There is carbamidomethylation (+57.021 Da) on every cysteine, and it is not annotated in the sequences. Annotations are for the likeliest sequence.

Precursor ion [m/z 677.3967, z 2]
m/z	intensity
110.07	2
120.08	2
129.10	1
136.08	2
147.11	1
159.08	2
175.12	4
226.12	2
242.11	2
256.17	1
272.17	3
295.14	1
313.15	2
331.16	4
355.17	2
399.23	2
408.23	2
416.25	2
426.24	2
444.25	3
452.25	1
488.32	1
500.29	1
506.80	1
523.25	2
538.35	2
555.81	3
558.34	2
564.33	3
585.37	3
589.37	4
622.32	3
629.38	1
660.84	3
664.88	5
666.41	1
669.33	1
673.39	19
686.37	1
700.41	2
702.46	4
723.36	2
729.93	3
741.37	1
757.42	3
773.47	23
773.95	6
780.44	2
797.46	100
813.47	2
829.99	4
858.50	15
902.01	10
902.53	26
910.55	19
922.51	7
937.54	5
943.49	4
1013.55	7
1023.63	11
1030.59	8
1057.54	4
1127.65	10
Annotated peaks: 175.12 = y_1+ | 558.34 = y_6+ | 629.38 = y_7+ | 700.41 = y_8+ | 797.46 = y_9+ | 399.23 = y_9++ | 910.55 = y_10+ | 1023.63 = y_11+ | 331.16 = b_4+ | 444.25 = b_5+ | 780.44 = y_9-NH3+ | 242.11 = b_3-H2O+ | 313.15 = b_4-H2O+ | 426.24 = b_5-H2O+ | 416.25 = a_5+ | 256.17 = int AAL
Interpretation: STAALLPAAAAGLAR, confident, 99%
Mass error: +0.9 ppm | Share of listed intensity explained: 42% | Cleavages seen: 7 of 14 | Measured neutral mass: 1352.779 Da

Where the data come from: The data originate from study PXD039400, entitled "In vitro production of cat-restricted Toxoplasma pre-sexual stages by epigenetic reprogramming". The study's record names Homo sapiens and Toxoplasma gondii RH. Recorded for this sample: strain: RH AP2XII-1 mAID / AP2XI-2 mAID; material: infected human foreskin fibroblast cells; genotype: AP2XII-1 and AP2XI-2 conditional double knockdown (auxin-inducible degron); treatment: indole-3-acetic acid (AP2 depletion); time: 48 h; medium: DMEM with 10% fetal bovine serum. Protein cleavage by trypsin. The peptides were measured on Q Exactive HF.